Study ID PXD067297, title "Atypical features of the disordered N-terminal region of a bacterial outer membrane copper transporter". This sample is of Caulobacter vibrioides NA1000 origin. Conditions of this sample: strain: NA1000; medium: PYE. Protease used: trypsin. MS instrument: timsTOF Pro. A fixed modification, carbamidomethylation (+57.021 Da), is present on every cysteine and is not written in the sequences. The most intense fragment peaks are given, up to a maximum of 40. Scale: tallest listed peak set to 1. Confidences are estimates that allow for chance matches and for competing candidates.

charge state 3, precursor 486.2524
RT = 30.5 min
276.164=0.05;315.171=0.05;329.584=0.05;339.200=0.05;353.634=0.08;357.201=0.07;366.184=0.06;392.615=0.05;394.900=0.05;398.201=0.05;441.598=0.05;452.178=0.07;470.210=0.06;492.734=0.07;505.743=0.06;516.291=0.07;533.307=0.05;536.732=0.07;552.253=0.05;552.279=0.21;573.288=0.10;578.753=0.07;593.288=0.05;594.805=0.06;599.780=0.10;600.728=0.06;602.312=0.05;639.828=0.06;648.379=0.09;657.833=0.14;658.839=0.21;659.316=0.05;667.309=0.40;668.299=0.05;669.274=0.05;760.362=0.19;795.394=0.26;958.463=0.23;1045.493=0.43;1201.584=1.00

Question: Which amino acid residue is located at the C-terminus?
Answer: Arginine [R].

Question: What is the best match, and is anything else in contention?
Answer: AALGVSYKDFETR, probability 0.99

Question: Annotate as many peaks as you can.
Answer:
mz,ion
276.16,y2
398.20,y6++
552.28,y4
657.83,y11++
667.31,y5
795.39,y6
958.46,y7
1045.49,y8
1201.58,y10

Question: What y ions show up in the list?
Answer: y2, y4, y5, y6, y7, y8, y10 and y11.

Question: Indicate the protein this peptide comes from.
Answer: HD family metal-dependent phosphohydrolase (CCNA_03892, A0A0H3ICY6), residues 105 to 117.